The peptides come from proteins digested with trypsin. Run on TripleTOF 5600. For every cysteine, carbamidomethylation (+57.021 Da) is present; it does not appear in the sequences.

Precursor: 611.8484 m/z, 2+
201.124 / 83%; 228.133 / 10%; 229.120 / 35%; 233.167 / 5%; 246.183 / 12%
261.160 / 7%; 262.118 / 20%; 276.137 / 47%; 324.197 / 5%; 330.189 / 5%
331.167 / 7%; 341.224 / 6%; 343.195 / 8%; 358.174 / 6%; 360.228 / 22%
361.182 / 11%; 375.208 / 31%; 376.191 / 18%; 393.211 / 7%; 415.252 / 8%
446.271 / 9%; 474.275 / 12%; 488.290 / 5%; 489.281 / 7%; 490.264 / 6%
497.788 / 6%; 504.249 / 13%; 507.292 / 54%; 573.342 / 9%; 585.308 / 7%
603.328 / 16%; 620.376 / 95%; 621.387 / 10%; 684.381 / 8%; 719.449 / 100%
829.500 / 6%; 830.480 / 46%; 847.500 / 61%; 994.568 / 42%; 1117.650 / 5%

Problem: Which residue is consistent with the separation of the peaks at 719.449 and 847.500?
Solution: The residue mass of glutamine (Q) is 128.059, which matches the gap of 128.051.

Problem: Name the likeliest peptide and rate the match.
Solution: DLFQVIFNVK (confidence 99%)

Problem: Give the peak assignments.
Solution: {"a2": 201.124, "b2": 229.120, "int LF-CO": 233.167, "y2": 246.183, "int LF": 261.160, "int FN": 262.118, "int FQ": 276.137, "y3-NH3": 343.195, "b3-H2O": 358.174, "y3": 360.228, "int FQV": 375.208, "b3": 376.191, "int VIFN": 474.275, "int LFQV": 488.290, "y8-NH3^2+": 489.281, "y4-NH3": 490.264, "y8^2+": 497.788, "b4": 504.249, "y4": 507.292, "b5-H2O": 585.308, "p-NH3^2+": 603.328, "y5": 620.376, "y6": 719.449, "y7-NH3": 830.480, "y7": 847.500, "y8": 994.568}